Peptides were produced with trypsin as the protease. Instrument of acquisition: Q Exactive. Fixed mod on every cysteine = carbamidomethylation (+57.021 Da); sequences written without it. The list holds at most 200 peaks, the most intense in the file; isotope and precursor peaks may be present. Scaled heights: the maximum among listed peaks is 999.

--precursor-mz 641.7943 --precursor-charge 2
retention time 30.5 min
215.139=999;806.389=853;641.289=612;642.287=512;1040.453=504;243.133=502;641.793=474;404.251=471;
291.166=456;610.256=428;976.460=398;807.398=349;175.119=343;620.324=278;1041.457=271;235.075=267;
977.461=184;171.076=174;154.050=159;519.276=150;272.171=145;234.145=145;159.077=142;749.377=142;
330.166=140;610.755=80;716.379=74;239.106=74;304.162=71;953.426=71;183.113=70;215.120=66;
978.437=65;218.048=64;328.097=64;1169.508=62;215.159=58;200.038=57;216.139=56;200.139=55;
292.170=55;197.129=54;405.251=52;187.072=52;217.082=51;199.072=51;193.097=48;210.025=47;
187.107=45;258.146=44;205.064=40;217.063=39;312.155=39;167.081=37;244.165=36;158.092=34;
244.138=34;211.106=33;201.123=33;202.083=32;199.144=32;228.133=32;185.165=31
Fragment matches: 159.077: int. GE-CO; 187.072: int. GE; 199.072: int. ES-H2O; 205.064: int. M(ox)G; 215.139: a2; 217.063: int. SM(ox)-H2O; 217.082: int. ES; 234.145: y2; 235.075: int. SM(ox); 243.133: b2; 244.138: b2 13C; 258.146: int. IGS; 291.166: y3; 292.170: y3 13C; 312.155: b3-H2O; 330.166: b3; 404.251: y4; 405.251: y4 13C; 519.276: y5; 620.324: y6; 641.793: precursor^2+; 806.389: y8; 807.398: y8 13C; 953.426: y9; 976.460: y10-CH4SO; 977.461: y10-CH4SO 13C; 1040.453: y10; 1041.457: y10 13C; 1169.508: y11
Proposed sequence: LESM(ox)GETDIGSK
Confidence: 99%
PTMs: oxidation on M4; Molecular formula: C51H87N13O23S; Theoretical neutral mass: 1281.5758 Da; Share of listed intensity explained: 65%; Cleavages seen: 9 of 11; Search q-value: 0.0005